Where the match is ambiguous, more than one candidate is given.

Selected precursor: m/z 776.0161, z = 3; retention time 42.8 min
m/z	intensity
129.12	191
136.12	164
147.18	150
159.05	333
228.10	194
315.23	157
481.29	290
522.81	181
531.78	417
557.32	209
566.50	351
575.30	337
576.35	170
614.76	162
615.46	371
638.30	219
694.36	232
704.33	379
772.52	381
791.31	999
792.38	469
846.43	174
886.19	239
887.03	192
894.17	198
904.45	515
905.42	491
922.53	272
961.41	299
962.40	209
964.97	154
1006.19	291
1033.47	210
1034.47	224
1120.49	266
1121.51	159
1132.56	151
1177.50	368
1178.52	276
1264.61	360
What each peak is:
147.18,y1 +K
575.30,y5
704.33,y6 +E
791.31,y7 +S
904.45,y8 +L
1033.47,y9 +E
1120.49,y10 +S
1177.50,y11 +G
1264.61,y12 +S
846.43,b8
961.41,b9 +D
481.29,b9++
531.78,b10++ +T
129.12,y1-H2O
557.32,y5-H2O
566.50,b11-H2O++
638.30,b13-H2O++
1034.47,a10
576.35,y5 isotope
792.38,y7 isotope
962.40,b9 isotope
1121.51,y10 isotope
1178.52,y11 isotope
Suggested sequence: TGKDSGNWDTSGSELSEGELEK
Probability: 99%
PTMs: none
Monoisotopic mass: 2325.0244 Da
Mass error: +0.9 ppm
Share of listed intensity explained: 64%
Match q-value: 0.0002

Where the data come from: The sample derives from Mus musculus. The study maps proteins that bind the glutamate receptor delta-1 (GluD1) at developing synapses, to explain how it organises inhibitory synapses. GluD1 was immunoprecipitated from synaptic membrane fractions of postnatal day 15 mouse brains in three independent replicates, each compared with a control pull-down using total rabbit IgG. Cleaved with trypsin. Recorded with HCD fragmentation (instrument: Orbitrap Fusion Lumos). The fragment scans are low resolution (about ±0.5 m/z).